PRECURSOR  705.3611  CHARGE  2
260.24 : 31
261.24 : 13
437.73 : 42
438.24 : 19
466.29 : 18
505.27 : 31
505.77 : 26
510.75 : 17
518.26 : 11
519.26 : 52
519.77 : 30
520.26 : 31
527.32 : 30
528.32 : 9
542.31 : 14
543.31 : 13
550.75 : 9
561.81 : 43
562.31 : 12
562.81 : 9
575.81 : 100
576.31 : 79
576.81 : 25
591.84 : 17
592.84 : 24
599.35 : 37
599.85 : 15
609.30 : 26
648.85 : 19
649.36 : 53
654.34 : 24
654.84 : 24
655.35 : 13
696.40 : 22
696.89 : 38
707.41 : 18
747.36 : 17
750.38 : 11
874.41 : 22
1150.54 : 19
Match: LNEHDHQYLIK (prob. 99%)
Chemical formula: C63H96N18O19 | Calculated monoisotopic mass: 1408.7099 Da | Matched intensity: 38% | Protein match: ER membrane protein complex subunit 1 (EMC1, P25574) | Location: 385-395 | Taxon: Saccharomyces cerevisiae | Neutral mass: 1408.708 Da | Order not shown by the fragments: H4-D5, H6-Q7, Y8-L9, I10-K11
Peak labels: y2 260.24; y8(2+) 527.32; y9(2+) 591.84; y10(2+) 648.85; b5 609.30; b7 874.41; b7(2+) 437.73; b9 1150.54; b9(2+) 575.81; a4 466.29; y4-H2O or y8-H2O(2+) 518.26; b8(2+) or y4-NH3 519.26; precursor-H2O(2+) 696.40

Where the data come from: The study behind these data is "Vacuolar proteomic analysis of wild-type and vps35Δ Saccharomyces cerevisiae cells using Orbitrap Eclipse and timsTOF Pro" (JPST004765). This sample is of Saccharomyces cerevisiae origin. The sample: strain: BY4741; material: isolated vacuoles; genotype: vps35 deletion; time: stationary phase. Cleaved with trypsin. Fragment masses are of low resolution, good to about 0.5 m/z.